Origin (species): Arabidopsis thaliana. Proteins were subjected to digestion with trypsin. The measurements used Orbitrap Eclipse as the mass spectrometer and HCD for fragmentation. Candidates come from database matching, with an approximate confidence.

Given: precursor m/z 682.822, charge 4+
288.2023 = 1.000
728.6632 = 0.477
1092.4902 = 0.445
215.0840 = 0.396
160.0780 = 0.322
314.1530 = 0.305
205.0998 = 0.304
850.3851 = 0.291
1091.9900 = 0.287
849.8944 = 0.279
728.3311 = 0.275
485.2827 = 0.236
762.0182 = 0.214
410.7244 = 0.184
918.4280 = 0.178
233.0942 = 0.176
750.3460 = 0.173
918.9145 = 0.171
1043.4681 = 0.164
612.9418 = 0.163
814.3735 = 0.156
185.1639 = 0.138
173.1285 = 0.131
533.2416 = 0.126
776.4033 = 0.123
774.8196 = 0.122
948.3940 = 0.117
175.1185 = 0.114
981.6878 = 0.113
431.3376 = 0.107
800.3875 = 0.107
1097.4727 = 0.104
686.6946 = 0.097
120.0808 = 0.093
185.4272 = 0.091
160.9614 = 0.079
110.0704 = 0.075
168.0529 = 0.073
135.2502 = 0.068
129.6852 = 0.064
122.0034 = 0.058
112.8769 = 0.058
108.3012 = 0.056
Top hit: MTVLTPSYHAESYSPEDNRFDLR (0.90)
PTMs: none
Chemical formula: C119H178N32O40S
Calculated monoisotopic mass: 2727.2599 Da
Backbone bonds with an ion: 10 of 22
Species: Arabidopsis thaliana
Stretches of unproven order: M1-T2, V3-L4, S7-Y8, E11-D17, N18-D21
Ion assignments:
  288.2023 y2+
  728.6632 y18+++ isotope
  1092.4902 y18++ isotope
  215.0840 b2-H2O+
  314.1530 b3-H2O+
  205.0998 a2+
  1091.9900 y18++
  849.8944 y14++
  728.3311 y18+++
  762.0182 y19+++
  410.7244 y6++
  918.4280 y15++
  233.0942 b2+
  1043.4681 y17++
  814.3735 y13++
  175.1185 y1+
  120.0808 immonium F
  110.0704 immonium H